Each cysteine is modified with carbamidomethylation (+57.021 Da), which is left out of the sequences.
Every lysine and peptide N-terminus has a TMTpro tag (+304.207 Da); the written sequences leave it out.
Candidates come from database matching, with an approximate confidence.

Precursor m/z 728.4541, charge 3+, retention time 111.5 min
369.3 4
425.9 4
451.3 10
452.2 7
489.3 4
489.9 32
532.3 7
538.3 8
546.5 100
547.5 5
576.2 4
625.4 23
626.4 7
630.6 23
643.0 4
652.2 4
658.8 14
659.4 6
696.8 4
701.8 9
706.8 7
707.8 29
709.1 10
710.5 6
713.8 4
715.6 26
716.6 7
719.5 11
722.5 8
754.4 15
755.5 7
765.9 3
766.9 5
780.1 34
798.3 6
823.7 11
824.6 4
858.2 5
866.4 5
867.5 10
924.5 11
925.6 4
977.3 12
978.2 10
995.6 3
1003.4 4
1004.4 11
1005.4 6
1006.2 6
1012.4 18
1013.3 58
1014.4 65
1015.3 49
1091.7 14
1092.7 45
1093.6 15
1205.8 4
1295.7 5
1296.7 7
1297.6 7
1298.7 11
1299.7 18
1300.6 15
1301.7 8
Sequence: KLQLPAGLESSK, 99%
Mods: only the fixed ones
Molecular formula: C80[13C]21H174N18[15N]6O27
Theoretical neutral mass: 2182.3507 Da
Precursor mass error: -4.7 ppm
Explained intensity: 43%
Backbone bonds with an ion: 11 of 11
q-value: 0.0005
Protein: Protein FAM171A1 (FAM171A1, Q5VUB5)
Location: 341-352
Observed mass: 2182.340 Da
Order not shown by the fragments: none
Marked peaks:
m/z 369.3: b1²⁺
m/z 425.9: b2²⁺
m/z 451.3: y1
m/z 489.9: b3²⁺
m/z 538.3: y2
m/z 546.5: b4²⁺
m/z 625.4: y3
m/z 626.4: y3 13C
m/z 630.6: b6²⁺
m/z 754.4: y4
m/z 755.5: y4 13C
m/z 780.1: b9²⁺
m/z 823.7: b10²⁺
m/z 867.5: y5
m/z 924.5: y6
m/z 925.6: y6 13C
m/z 995.6: y7
m/z 1091.7: b4
m/z 1092.7: y8
m/z 1093.6: y8 13C
m/z 1205.8: y9

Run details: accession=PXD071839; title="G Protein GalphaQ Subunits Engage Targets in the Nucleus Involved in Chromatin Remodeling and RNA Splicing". The sample was taken from Homo sapiens. Peptides were generated by digestion with trypsin. These are CID spectra acquired on Orbitrap Fusion. MS2 resolution: low (0.5 m/z tolerance).